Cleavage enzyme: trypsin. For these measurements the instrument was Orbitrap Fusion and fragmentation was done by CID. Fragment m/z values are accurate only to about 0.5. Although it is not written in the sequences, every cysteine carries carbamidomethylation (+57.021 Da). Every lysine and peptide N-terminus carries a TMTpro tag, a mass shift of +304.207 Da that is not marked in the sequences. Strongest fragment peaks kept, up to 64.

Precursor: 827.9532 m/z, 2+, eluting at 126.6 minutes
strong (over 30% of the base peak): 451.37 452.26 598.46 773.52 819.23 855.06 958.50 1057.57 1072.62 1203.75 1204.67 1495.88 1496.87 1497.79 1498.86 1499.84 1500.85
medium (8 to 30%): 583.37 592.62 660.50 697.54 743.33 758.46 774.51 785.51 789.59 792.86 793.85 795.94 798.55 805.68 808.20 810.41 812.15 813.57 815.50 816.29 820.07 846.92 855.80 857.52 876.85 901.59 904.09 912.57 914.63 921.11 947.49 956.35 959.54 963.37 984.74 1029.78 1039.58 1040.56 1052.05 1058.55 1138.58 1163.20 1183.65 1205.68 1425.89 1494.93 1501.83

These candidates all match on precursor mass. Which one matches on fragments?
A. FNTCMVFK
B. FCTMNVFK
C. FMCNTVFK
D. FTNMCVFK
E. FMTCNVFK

C = FMCNTVFK. Tally of matched b and y ions: 8 for A, 8 for B, 14 for C, 10 for D and 10 for E.

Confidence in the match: 99%
Explained peaks: 598.46 [y_2], 819.23 [precursor-H2O 2+], 1204.67 [b_7], 1057.57 [b_6], 451.37 [y_1], 1203.75 [y_7], 1072.62 [y_6], 958.50 [b_5], 1039.58 [b_6-H2O], 697.54 [y_3], 798.55 [y_4], 912.57 [y_5], 1058.55 [b_6 13C], 857.52 [b_4], 583.37 [b_2], 743.33 [b_3], 1205.68 [b_7 13C], 959.54 [b_5 13C]